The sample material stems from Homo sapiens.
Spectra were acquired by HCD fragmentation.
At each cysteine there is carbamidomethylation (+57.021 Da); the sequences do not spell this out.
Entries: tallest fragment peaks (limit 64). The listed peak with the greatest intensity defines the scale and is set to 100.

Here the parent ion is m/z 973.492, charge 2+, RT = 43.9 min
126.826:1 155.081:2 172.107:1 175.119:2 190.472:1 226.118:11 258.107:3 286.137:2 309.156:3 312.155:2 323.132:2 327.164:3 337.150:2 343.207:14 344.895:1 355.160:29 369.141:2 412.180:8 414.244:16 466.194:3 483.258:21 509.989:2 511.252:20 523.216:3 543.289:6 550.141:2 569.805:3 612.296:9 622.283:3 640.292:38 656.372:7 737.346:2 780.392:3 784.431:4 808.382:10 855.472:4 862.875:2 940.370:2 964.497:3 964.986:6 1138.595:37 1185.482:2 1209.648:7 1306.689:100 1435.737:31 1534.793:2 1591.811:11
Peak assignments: 175.119 = y1, 343.207 = y3, 414.244 = y4, 543.289 = y5, 656.372 = y6, 784.431 = y7, 855.472 = y8, 1138.595 = y10, 569.805 = y10²⁺, 1209.648 = y11, 1306.689 = y12, 1435.737 = y13, 1534.793 = y14, 1591.811 = y15, 155.081 = b2, 226.118 = b3, 355.160 = b4, 412.180 = b5, 511.252 = b6, 640.292 = b7, 737.346 = b8, 808.382 = b9, 337.150 = b4-H2O, 622.283 = b7-H2O, 327.164 = a4, 483.258 = a6, 612.296 = a7, 780.392 = a9, 964.497 = prec-H2O²⁺, 964.986 = prec-NH3²⁺, 258.107 = int. GAE
Best match: PGAEGVEPAPWAQLEAPAR
Match probability: 0.99
Matched intensity: 93%
Source protein: Fanconi anemia group E protein (FANCE, Q9HB96)
Protein positions: 9-27
Species: Homo sapiens